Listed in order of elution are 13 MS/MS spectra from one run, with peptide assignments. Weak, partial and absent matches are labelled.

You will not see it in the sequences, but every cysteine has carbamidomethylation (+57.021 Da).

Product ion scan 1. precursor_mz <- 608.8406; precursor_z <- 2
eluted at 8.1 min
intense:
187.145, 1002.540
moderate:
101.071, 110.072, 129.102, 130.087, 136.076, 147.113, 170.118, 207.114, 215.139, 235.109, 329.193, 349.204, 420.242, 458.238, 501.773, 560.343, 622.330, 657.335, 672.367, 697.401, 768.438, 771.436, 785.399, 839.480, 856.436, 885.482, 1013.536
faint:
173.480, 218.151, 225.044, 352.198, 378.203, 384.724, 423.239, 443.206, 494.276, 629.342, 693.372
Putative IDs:
  TIYAAHK(+86.04)QAK, probability 0.90
Modifications: hydroxyisobutyrylation on K7
Mass error: +4.5 ppm
Intensity explained: 78%
Bond coverage: 7 of 9
Taxon: Mus musculus
Peak assignments: 101.071 Q immonium; 110.072 H immonium; 129.102 y1-H2O; 130.087 y1-NH3; 136.076 Y immonium; 147.113 y1; 187.145 a2; 207.114 int. YA-CO; 215.139 b2; 218.151 y2; 235.109 int. YA; 349.204 y5^2; 352.198 int. HK(+86.04); 378.203 b3; 384.724 y6^2; 420.242 y7^2; 423.239 int. AHK(+86.04); 443.206 int. YAAH; 494.276 int. AAHK(+86.04); 501.773 y8^2; 560.343 y4; 629.342 a6; 657.335 b6; 697.401 y5; 768.438 y6; 839.480 y7; 1002.540 y8

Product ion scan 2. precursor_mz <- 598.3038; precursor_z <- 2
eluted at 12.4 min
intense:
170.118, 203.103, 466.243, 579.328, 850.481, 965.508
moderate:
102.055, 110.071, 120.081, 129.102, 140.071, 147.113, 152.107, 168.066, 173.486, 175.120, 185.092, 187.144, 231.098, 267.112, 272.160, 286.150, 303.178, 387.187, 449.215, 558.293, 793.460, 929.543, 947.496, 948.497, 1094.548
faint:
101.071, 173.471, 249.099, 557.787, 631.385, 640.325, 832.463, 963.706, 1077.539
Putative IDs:
  TEDGK(+86.04)IYQR, probability 0.90
Modifications: hydroxyisobutyrylation on K5
Mass error: +4.2 ppm
Intensity explained: 70%
Bond coverage: 8 of 8
Taxon: Mus musculus
Peak assignments: 101.071 Q immonium; 102.055 E immonium; 175.120 y1; 203.103 a2; 231.098 b2; 272.160 int. GK(+86.04); 286.150 y2-NH3; 303.178 y2; 387.187 int. DGK(+86.04); 449.215 y3-NH3; 466.243 y3; 579.328 y4; 793.460 y5; 850.481 y6; 947.496 y7-H2O; 948.497 y7-H2O 13C; 965.508 y7; 1094.548 y8

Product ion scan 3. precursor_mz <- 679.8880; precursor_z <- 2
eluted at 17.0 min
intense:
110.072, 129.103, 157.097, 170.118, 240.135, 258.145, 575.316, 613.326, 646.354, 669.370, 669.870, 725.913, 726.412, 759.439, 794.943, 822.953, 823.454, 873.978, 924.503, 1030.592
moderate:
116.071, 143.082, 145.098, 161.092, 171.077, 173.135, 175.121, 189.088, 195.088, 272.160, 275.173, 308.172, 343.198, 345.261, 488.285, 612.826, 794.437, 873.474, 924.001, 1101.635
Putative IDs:
  GVTAGK(+86.04)IASNVQK, probability 0.90
Modifications: hydroxyisobutyrylation on K6
Mass error: +3.6 ppm
Intensity explained: 36%
Bond coverage: 8 of 12
Taxon: Mus musculus
Peak assignments: 129.103 a2; 157.097 b2; 240.135 b3-H2O; 258.145 b3; 272.160 int. VTA; 275.173 y2; 343.198 int. AGK(+86.04); 488.285 y4; 575.316 y5; 646.354 y6; 759.439 y7; 1030.592 y9; 1101.635 y10

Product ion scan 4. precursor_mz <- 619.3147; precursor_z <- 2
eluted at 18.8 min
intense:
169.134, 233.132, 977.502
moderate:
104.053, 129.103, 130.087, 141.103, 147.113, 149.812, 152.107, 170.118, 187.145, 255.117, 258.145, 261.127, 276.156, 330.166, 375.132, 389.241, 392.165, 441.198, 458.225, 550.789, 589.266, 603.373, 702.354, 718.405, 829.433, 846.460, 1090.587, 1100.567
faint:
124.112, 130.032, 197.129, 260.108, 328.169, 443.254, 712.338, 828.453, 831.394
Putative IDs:
  M(+15.99)IMQDK(+86.04)LEK, probability 0.90
Modifications: oxidation on M1 and hydroxyisobutyrylation on K6
Mass error: +4.4 ppm
Intensity explained: 73%
Bond coverage: 8 of 8
Peak assignments: 104.053 M immonium; 129.103 y1-H2O; 130.087 y1-NH3; 147.113 y1; 197.129 b2-CH4SO; 233.132 a2; 258.145 y2-H2O; 260.108 int. MQ; 261.127 b2; 276.156 y2; 328.169 b3-CH4SO; 330.166 int. DK(+86.04); 375.132 int. MQD; 389.241 y3; 392.165 b3; 443.254 int. DK(+86.04)L; 458.225 int. QDK(+86.04); 589.266 int. MQDK(+86.04); 603.373 y4; 718.405 y5; 828.453 y6-H2O; 829.433 y6-NH3; 846.460 y6; 977.502 y7; 1090.587 y8

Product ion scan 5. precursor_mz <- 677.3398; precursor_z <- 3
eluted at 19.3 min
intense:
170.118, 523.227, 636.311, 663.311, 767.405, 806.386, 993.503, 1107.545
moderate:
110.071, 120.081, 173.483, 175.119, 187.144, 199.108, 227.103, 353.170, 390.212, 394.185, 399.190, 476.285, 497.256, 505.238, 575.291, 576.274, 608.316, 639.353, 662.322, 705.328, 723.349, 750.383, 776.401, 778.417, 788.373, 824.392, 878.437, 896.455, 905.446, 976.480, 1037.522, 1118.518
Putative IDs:
  HGAGAEISTVNPEQYSK(+86.04)R, probability 0.90
Modifications: hydroxyisobutyrylation on K17
Mass error: +5.5 ppm
Intensity explained: 71%
Bond coverage: 12 of 17
Peak assignments: 110.071 H immonium; 175.119 y1; 199.108 int. PE-CO; 227.103 int. PE; 353.170 b8-H2O^2; 394.185 b5; 476.285 y3; 497.256 y7^2; 523.227 b6; 608.316 a7; 636.311 b7; 639.353 y4; 705.328 b8-H2O; 723.349 b8; 750.383 y5-NH3; 767.405 y5; 806.386 b9-H2O; 824.392 b9; 878.437 y6-H2O; 896.455 y6; 905.446 b10-H2O; 976.480 y7-NH3; 993.503 y7; 1107.545 y8

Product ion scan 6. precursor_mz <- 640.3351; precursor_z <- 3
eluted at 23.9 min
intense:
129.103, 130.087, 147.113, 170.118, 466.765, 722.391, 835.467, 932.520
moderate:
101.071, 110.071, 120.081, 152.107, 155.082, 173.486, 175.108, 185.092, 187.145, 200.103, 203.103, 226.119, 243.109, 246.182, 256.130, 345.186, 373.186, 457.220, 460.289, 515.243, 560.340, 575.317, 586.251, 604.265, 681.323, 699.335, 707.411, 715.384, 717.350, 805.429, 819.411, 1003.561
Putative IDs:
  TTAASGDLAQAPGAFK(+86.04)QAK, probability 0.90
Modifications: hydroxyisobutyrylation on K16
Mass error: +2.0 ppm
Intensity explained: 66%
Bond coverage: 9 of 18
Taxon: Mus musculus
Peak assignments: 101.071 Q immonium; 120.081 F immonium; 129.103 y1-H2O; 130.087 y1-NH3; 147.113 y1; 155.082 int. PG; 175.108 a2; 185.092 b2-H2O; 200.103 int. AQ; 203.103 b2; 226.119 int. APG; 256.130 b3-H2O; 373.186 int. PGAF; 466.765 y8^2; 560.340 y4; 586.251 b7-H2O; 604.265 b7; 699.335 b8-H2O; 707.411 y5; 715.384 int. PGAFK(+86.04)Q; 717.350 b8; 835.467 y7; 932.520 y8; 1003.561 y9

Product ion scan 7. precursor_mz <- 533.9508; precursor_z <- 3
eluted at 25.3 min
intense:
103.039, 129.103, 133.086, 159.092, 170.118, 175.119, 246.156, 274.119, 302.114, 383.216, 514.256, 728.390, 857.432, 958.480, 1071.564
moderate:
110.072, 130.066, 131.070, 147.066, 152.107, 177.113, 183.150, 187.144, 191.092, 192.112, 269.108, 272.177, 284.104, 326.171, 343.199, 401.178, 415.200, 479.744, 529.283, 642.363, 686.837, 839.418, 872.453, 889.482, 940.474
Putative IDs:
  KVDWLTEK(+86.04)MHAR, probability 0.90
Modifications: hydroxyisobutyrylation on K8
Mass error: +4.2 ppm
Intensity explained: 61%
Bond coverage: 10 of 11
Peak assignments: 110.072 H immonium; 159.092 W immonium; 175.119 y1; 192.112 y3^2; 246.156 y2; 269.108 int. MH; 274.119 int. DW-CO; 302.114 int. DW; 326.171 b3-NH3; 343.199 b3; 383.216 y3; 415.200 int. DWL; 479.744 y7^2; 514.256 y4; 529.283 b4; 642.363 b5; 686.837 y10^2; 728.390 y5; 839.418 y6-H2O; 857.432 y6; 872.453 b7; 940.474 y7-H2O; 958.480 y7; 1071.564 y8

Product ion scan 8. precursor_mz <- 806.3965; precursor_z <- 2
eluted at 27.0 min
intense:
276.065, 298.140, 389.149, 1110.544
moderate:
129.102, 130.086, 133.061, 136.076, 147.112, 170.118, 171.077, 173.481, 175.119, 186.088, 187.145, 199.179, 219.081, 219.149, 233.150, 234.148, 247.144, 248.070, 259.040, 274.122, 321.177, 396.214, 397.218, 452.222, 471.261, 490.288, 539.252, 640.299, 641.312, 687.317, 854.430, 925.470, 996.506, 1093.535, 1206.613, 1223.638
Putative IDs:
  DCLINAAK(+86.04)TSMSSK, probability 0.90
Modifications: hydroxyisobutyrylation on K8
Mass error: +8.7 ppm
Intensity explained: 60%
Bond coverage: 12 of 13
Taxon: Mus musculus
Peak assignments: 129.102 y1-H2O; 130.086 y1-NH3; 147.112 y1; 186.088 int. NA; 219.081 int. SM; 234.148 y2; 248.070 a2; 274.122 int. CL; 276.065 b2; 321.177 y3; 389.149 b3; 452.222 y4; 471.261 int. NAAK(+86.04); 539.252 y5; 640.299 y6; 687.317 b6; 854.430 y7; 925.470 y8; 996.506 y9; 1093.535 y10-NH3; 1110.544 y10; 1206.613 y11-NH3; 1223.638 y11

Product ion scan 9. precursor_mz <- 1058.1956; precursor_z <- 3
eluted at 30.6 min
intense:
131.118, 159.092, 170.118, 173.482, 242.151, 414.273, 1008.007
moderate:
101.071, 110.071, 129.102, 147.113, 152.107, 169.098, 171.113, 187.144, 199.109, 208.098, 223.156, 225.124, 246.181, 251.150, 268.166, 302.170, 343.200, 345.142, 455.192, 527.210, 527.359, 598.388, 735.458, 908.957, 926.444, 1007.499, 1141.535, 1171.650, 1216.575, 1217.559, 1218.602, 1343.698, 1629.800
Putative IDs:
  LQTDQAEASK(+86.04)PTWGTQGDFSTTHALPAVK as its M+1 isotope, probability 0.40
  none of these, probability 0.60
Peak assignments: 101.071 Q immonium; 110.071 H immonium; 129.102 y1-H2O; 147.113 y1; 159.092 W immonium; 169.098 int. PA; 171.113 int. AV; 199.109 int. PT; 225.124 b2-NH3; 242.151 b2; 246.181 y2; 268.166 int. PAV; 302.170 int. SK(+86.04); 343.200 b3; 345.142 int. QTD; 414.273 y4; 527.359 y5; 598.388 y6; 735.458 y7; 1007.499 y19^2; 1008.007 y19^2 13C; 1141.535 b10-NH3; 1171.650 y11; 1343.698 y13; 1629.800 y16

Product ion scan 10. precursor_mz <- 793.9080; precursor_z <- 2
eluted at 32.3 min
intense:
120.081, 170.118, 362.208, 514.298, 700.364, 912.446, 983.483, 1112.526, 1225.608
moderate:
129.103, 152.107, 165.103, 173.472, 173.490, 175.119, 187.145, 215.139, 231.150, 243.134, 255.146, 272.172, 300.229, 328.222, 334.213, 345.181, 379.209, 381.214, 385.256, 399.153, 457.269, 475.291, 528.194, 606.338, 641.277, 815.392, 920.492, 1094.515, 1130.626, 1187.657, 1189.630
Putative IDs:
  FK(+86.04)LEAPDADELPR, probability 0.90
Modifications: hydroxyisobutyrylation on K2
Mass error: +1.7 ppm
Intensity explained: 75%
Bond coverage: 10 of 12
Taxon: Mus musculus
Peak assignments: 120.081 F immonium; 175.119 y1; 215.139 int. LE-CO; 243.134 int. LE; 255.146 y2-NH3; 272.172 y2; 300.229 int. K(+86.04)L-CO; 328.222 int. K(+86.04)L; 334.213 a2; 345.181 b2-NH3; 362.208 b2; 385.256 y3; 399.153 int. PDAD; 457.269 int. K(+86.04)LE; 475.291 b3; 514.298 y4; 528.194 int. PDADE; 641.277 int. PDADEL; 700.364 y6; 815.392 y7; 912.446 y8; 983.483 y9; 1094.515 y10-H2O; 1112.526 y10; 1225.608 y11

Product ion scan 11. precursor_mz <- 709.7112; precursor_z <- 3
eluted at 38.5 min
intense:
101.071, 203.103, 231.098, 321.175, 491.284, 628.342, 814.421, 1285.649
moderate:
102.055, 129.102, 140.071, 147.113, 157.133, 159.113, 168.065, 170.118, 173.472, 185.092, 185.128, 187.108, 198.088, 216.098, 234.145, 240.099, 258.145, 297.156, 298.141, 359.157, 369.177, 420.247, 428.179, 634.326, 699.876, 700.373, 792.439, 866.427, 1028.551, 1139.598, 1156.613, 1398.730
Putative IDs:
  TEQSVALLEQK(+86.04)WHAVSSK, probability 0.90
Modifications: hydroxyisobutyrylation on K11
Mass error: +5.2 ppm
Intensity explained: 78%
Bond coverage: 13 of 17
Taxon: Mus musculus
Peak assignments: 101.071 Q immonium; 102.055 E immonium; 129.102 y1-H2O; 147.113 y1; 157.133 int. AL-CO; 159.113 int. SV-CO; 185.128 int. AL; 187.108 int. SV; 198.088 int. QS-H2O; 203.103 a2; 216.098 int. QS; 231.098 b2; 234.145 y2; 258.145 int. SVA; 321.175 y3; 359.157 b3; 420.247 y4; 428.179 b4-H2O; 491.284 y5; 628.342 y6; 634.326 y10-H2O^2; 699.876 y11^2; 814.421 y7; 1028.551 y8; 1139.598 y9-NH3; 1156.613 y9; 1285.649 y10; 1398.730 y11

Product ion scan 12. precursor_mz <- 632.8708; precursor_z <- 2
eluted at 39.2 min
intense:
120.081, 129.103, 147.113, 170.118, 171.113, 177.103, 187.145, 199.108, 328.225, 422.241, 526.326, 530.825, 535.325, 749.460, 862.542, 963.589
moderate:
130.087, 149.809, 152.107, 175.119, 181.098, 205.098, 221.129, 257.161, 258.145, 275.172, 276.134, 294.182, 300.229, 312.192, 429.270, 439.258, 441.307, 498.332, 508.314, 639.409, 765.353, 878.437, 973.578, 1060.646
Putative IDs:
  GFPTIK(+86.04)IFQK, probability 0.90
Modifications: hydroxyisobutyrylation on K6
Mass error: +3.4 ppm
Intensity explained: 81%
Bond coverage: 8 of 9
Taxon: Mus musculus
Peak assignments: 120.081 F immonium; 129.103 y1-H2O; 130.087 y1-NH3; 147.113 y1; 171.113 int. PT-CO; 177.103 a2; 181.098 int. PT-H2O; 199.108 int. PT; 205.098 b2; 257.161 y2-H2O; 258.145 y2-NH3; 275.172 y2; 276.134 int. FQ; 294.182 int. PTI-H2O; 300.229 int. IK(+86.04)-CO; 312.192 int. PTI; 328.225 int. IK(+86.04); 422.241 y3; 429.270 int. TIK(+86.04); 441.307 int. IK(+86.04)I; 526.326 int. PTIK(+86.04); 530.825 y8^2; 535.325 y4; 639.409 int. PTIK(+86.04)I; 749.460 y5; 862.542 y6; 963.589 y7; 1060.646 y8

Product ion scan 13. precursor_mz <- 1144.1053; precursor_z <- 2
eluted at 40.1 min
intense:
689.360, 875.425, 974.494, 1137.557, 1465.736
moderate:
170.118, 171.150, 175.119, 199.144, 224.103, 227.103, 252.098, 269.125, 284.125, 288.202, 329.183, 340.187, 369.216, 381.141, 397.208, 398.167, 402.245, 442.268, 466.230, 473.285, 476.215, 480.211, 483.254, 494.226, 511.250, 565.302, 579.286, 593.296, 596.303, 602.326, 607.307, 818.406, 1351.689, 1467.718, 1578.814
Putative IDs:
  VVNGPEILNK(+86.04)YVGESEANIR, probability 0.90
Modifications: hydroxyisobutyrylation on K10
Mass error: +4.6 ppm
Intensity explained: 79%
Bond coverage: 15 of 19
Taxon: Mus musculus
Peak assignments: 171.150 a2; 175.119 y1; 199.144 b2; 227.103 int. PE; 269.125 int. NGP; 284.125 int. GPE; 288.202 y2; 329.183 int. NK(+86.04); 340.187 int. PEI; 397.208 int. GPEI; 398.167 int. NGPE; 402.245 y3; 442.268 int. LNK(+86.04); 473.285 y4; 596.303 b6; 602.326 y5; 689.360 y6; 818.406 y7; 875.425 y8; 974.494 y9; 1137.557 y10; 1351.689 y11; 1465.736 y12; 1578.814 y13

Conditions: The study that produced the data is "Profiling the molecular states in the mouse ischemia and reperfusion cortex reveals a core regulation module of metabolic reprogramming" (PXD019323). This sample is of Mus musculus origin. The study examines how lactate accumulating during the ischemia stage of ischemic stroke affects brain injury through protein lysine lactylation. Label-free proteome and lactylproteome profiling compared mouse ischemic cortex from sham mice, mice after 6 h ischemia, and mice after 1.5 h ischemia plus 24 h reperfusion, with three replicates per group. Digestion was done with trypsin. Note that the data were acquired on Q Exactive Plus with HCD fragmentation.